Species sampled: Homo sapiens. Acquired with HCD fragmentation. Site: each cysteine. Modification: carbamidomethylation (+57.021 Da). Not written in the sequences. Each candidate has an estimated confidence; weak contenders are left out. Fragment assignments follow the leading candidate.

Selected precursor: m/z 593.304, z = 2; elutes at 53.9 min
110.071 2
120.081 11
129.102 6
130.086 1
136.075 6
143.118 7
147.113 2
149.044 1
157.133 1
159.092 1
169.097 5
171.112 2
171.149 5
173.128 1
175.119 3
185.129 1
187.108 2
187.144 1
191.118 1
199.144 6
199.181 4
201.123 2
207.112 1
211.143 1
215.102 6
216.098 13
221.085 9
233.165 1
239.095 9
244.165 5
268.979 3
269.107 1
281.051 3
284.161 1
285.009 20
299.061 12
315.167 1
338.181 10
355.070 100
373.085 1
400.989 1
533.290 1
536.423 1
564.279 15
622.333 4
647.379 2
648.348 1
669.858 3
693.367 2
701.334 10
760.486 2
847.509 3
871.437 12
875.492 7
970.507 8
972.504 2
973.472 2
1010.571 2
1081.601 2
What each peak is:
immonium H 110.071
immonium Y 136.075
y1 175.119
b2 216.098
b3 315.167
y2 338.181
y4 564.279
b6 622.333
y5 701.334
y7 871.437
y8 970.507
Proposed peptide: SQVGLHPEYR (0.99)
PTMs: none
Formula: C52H80N16O16
Intensity explained: 24%
Protein: Exostosin-2 (EXT2, Q93063)
Taxon: Homo sapiens
Precursor neutral mass: 1184.593 Da